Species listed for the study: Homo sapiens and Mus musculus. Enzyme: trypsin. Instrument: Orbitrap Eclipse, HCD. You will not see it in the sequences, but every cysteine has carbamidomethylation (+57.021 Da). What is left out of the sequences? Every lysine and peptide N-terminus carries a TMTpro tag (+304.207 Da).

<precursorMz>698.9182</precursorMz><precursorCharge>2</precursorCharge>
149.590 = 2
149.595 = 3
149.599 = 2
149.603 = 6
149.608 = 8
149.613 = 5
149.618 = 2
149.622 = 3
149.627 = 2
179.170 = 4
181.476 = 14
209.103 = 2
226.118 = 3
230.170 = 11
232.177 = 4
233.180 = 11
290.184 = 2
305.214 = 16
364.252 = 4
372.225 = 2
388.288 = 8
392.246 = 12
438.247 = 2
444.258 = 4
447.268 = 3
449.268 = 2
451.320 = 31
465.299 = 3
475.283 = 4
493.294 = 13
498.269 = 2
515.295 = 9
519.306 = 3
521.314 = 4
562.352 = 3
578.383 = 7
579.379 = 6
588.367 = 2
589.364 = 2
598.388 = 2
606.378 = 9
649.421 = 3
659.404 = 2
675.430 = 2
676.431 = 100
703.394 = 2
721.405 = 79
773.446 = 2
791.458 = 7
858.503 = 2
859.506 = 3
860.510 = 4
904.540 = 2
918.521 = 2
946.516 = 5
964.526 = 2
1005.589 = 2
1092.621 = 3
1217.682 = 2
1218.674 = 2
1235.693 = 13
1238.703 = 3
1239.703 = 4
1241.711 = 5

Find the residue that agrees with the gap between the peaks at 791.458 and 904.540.
The interval measures 113.082 and matches leucine or isoleucine (L/I), residue mass 113.084.

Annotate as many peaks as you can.
451.320 y1
579.379 y2
676.431 y3
791.458 y4
904.540 y5
1005.589 y6
392.246 b1
493.294 b2
606.378 b3
721.405 b4
946.516 b6
562.352 y2-NH3
659.404 y3-NH3
773.446 y4-H2O
444.258 y5-NH3++
475.283 b2-H2O
588.367 b3-H2O
703.394 b4-H2O
364.252 a1
465.299 a2
578.383 a3
918.521 a6
226.118 internal PQ
305.214 cleaved tag

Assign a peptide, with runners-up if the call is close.
STLDPQK
Confidence in the match: 0.99

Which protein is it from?
Protein FAM91A1 (FAM91A1, Q658Y4, Homo sapiens), residues 322 to 328; it is shared, with other genes numbering 1.